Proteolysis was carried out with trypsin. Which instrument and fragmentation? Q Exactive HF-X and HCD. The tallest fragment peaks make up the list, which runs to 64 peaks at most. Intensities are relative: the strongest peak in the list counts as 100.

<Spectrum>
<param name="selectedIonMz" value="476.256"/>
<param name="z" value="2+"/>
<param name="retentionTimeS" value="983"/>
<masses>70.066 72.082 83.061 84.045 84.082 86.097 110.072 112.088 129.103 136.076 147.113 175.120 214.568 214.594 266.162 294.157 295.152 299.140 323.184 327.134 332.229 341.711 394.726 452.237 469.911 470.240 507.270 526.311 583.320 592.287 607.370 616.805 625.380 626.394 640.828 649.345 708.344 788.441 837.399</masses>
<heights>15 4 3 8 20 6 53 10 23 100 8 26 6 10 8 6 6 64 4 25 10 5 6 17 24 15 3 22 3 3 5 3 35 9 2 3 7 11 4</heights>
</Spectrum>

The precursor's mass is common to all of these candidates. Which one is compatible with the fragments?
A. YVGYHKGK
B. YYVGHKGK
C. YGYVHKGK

B

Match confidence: very strong, 99%
Fragment matches:
- 72.08: Imm-V
- 84.08: Imm-K-NH3
- 110.07: Imm-H
- 129.10: y1-H2O
- 136.08: Imm-Y
- 147.11: y1
- 266.16: HK internal
- 294.16: VGH internal
- 299.14: a2
- 323.18: GHK internal
- 327.13: b2
- 332.23: y3
- 394.73: y7++
- 526.31: y5
- 625.38: y6
- 788.44: y7